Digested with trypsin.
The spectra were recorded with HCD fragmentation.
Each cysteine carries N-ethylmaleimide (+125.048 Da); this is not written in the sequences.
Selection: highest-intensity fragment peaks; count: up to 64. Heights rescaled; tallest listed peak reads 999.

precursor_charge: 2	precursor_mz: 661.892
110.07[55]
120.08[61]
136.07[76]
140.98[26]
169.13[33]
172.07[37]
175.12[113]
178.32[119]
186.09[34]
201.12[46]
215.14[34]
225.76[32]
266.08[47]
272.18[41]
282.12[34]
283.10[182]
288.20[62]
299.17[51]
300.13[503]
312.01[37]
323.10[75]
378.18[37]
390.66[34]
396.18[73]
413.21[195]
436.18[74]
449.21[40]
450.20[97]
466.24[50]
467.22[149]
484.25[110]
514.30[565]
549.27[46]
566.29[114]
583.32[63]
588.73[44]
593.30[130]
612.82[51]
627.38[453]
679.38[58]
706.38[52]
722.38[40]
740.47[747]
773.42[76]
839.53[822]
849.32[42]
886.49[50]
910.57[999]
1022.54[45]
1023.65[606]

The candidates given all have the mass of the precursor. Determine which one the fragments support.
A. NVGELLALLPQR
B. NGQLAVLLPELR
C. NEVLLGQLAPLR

Best fit: B

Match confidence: almost certain, 99%
Peaks accounted for: 910.57 (y(8)); 839.53 (y(7)); 740.47 (y(6)); 1023.65 (y(9)); 514.30 (y(4)); 300.13 (b(3)); 627.38 (y(5)); 413.21 (b(4)); 283.10 (b(3)-NH3); 467.22 (b(5)-NH3); 566.29 (b(6)-NH3); 175.12 (y(1)); 484.25 (b(5)); 396.18 (b(4)-NH3); 583.32 (b(6)); 288.20 (y(2)); 679.38 (b(7)-NH3); 299.17 (internal GQL); 466.24 (b(5)-H2O); 172.07 (b(2)); 282.12 (b(3)-H2O); 186.09 (internal GQ)